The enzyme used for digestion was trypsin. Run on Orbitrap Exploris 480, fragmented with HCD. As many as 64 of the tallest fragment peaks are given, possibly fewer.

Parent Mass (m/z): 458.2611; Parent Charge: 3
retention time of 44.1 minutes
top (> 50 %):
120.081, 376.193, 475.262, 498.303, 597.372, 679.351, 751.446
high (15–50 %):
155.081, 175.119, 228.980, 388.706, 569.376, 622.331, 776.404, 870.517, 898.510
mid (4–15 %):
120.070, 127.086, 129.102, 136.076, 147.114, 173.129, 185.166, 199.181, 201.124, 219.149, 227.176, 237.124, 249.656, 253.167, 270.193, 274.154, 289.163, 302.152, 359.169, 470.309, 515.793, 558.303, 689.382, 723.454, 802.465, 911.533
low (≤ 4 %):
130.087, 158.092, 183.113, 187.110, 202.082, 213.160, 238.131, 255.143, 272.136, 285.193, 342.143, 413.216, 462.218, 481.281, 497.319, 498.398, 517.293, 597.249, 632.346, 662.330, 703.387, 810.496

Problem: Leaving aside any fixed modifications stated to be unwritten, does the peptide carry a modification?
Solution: No.

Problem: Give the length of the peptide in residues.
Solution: The peptide has 12 residues.

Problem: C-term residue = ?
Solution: Residue: arginine (R).

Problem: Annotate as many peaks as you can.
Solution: 175.119 = y1+, 289.163 = y2+, 376.193 = y3+, 475.262 = y4+, 238.131 = y4++, 622.331 = y5+, 679.351 = y6+, 776.404 = y7+, 388.706 = y7++, 270.193 = b2+, 498.303 = b4+, 249.656 = b4++, 597.372 = b5+, 751.446 = b7+, 898.510 = b8+, 158.092 = y1-NH3+, 272.136 = y2-NH3+, 359.169 = y3-NH3+, 662.330 = y6-NH3+, 253.167 = b2-NH3+, 127.086 = b2-NH3++, 481.281 = b4-NH3+, 470.309 = a4+, 569.376 = a5+, 723.454 = a7+, 870.517 = a8+, 155.081 = internal PG, 202.082 = internal SN, 302.152 = internal PGF, 120.081 = Imm-F

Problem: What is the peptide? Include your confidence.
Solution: LRVEVPGFVSNR, 99%

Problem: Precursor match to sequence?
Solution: The theoretical value, m/z 458.2614, yields a relative error of -0.6 ppm.

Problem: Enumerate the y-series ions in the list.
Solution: y1, y2, y3, y4, y5, y6 and y7.